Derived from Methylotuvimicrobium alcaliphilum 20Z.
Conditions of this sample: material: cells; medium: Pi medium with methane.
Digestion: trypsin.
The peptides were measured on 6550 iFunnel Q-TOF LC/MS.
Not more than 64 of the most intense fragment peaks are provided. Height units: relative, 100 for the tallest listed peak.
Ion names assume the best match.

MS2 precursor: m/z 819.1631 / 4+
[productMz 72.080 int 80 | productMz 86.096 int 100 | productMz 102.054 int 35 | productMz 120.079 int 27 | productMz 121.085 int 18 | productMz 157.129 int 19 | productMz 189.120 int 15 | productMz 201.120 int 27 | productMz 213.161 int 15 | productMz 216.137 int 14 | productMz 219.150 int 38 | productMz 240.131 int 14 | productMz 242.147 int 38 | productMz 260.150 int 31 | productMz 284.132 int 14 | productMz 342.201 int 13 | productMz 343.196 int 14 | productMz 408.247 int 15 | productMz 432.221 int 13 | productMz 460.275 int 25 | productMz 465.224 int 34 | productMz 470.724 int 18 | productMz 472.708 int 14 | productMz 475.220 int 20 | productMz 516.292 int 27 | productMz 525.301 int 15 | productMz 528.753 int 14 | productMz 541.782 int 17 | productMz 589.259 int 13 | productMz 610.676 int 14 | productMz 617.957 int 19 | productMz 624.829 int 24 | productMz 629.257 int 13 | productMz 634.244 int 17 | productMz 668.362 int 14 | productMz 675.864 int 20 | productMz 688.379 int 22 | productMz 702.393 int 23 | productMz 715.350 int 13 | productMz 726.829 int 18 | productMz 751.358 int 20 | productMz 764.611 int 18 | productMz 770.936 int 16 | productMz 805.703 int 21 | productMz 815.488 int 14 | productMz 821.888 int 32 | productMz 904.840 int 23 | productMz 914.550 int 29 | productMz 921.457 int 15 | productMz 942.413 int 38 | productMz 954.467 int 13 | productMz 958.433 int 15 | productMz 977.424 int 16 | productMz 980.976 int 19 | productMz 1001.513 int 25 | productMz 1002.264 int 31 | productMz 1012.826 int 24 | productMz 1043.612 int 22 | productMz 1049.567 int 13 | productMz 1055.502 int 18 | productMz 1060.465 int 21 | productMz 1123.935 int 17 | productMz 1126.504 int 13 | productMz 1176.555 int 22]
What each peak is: 460.275 -> y4, 702.393 -> y6, 815.488 -> y7, 408.247 -> y7^2, 914.550 -> y8, 1043.612 -> y9, 1049.567 -> y19^2, 242.147 -> b3, 343.196 -> b4, 715.350 -> b8, 958.433 -> b11, 1176.555 -> b13, 525.301 -> b6-H2O, 342.201 -> int IEV, 72.080 -> Imm-V, 86.096 -> Imm-L/I, 102.054 -> Imm-E, 120.079 -> Imm-F
Peptide call: GLATTVGDEGGFAPNLSSNEEAIEVILEAIEK - 90%
Formula: C142H229N35O53
Calculated monoisotopic mass: 3272.6300 Da
Error: -2.0 ppm
Intensity explained: 36%
Protein: Enolase (eno, G4SXV6)
Residues: 197-228
Taxon: Methylotuvimicrobium alcaliphilum